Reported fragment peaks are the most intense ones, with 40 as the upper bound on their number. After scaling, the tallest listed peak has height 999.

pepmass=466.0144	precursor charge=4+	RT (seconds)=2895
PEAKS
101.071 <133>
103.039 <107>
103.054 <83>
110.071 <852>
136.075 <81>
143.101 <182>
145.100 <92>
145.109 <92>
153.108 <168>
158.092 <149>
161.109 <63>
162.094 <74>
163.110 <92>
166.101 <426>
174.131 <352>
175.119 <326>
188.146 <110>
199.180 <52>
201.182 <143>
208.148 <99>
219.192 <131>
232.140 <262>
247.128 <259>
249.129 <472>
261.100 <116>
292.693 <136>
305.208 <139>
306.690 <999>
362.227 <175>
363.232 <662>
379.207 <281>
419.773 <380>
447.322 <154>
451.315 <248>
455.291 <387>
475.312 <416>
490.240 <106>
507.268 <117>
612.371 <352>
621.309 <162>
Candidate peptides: {"(itraq8)-GLHILAFPSNQFGR": "99%"}
Modifications: an iTRAQ 8-plex tag on the N-terminus
Precursor error: -1.5 ppm
Bonds covered: 11 of 13
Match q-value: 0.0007
Precursor neutral mass: 1860.028 Da
Residues the ladder does not order: F7-S9
Ion assignments: [(101.071, "imm(Q)"), (110.071, "imm(H)"), (158.092, "y1-NH3"), (175.119, "y1"), (232.140, "y2"), (305.208, "tag ion"), (306.690, "b3^2+"), (362.227, "b1"), (363.232, "b4^2+"), (379.207, "y3"), (419.773, "b5^2+"), (447.322, "a2"), (455.291, "b6^2+"), (475.312, "b2"), (490.240, "y4-NH3"), (507.268, "y4"), (612.371, "b3"), (621.309, "y5")]

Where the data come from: The peptides result from digestion with trypsin. Spectrometer: Q Exactive.